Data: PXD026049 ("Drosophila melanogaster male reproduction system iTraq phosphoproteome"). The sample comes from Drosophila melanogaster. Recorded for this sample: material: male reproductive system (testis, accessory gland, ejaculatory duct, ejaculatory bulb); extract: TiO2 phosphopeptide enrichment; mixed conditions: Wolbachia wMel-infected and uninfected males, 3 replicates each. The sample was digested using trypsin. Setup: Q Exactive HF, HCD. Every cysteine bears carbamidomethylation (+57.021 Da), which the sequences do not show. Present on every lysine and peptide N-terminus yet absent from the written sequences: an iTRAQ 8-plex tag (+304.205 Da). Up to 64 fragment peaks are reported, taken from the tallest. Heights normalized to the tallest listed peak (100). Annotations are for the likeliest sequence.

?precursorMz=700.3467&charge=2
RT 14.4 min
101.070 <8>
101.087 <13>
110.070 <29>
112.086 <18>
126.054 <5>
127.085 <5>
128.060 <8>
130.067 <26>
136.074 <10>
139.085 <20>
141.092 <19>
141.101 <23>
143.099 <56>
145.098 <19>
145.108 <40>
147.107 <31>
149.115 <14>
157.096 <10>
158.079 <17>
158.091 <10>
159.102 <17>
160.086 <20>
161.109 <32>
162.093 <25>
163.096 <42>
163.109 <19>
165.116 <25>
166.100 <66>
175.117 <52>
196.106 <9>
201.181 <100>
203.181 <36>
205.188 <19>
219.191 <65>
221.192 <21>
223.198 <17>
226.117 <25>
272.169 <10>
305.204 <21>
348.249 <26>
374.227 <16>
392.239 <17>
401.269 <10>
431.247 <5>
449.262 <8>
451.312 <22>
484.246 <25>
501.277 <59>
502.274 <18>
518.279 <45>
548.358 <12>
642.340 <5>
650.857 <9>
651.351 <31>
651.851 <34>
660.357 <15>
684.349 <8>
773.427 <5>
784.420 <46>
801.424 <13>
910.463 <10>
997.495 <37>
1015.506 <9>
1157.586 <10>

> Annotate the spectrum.
175.117 y1 +R, 501.277 y4 +PQT, 784.420 y7 +PSV, 392.239 b1 +S, 449.262 b2 +G, 158.091 y1-NH3, 484.246 y4-NH3, 910.463 y9-H3PO4, 431.247 b2-H2O, 518.279 b3-H3PO4, 801.424 b6-H3PO4, 651.351 parent-H3PO4++, 101.070 Q immonium, 112.086 R-NH3 immonium, 651.851 parent-H3PO4++ isotope

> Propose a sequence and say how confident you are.
#1 SGS[+79.9663]PSVPQTR (firm, 99%)

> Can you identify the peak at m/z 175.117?
The annotation at m/z 175.117 is y1, which stands for the last residue (R), charge 1+.

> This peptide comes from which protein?
IP21505p (Dmel\CG11369, Q9I7W4), residues 280 to 289.

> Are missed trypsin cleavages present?
No, none.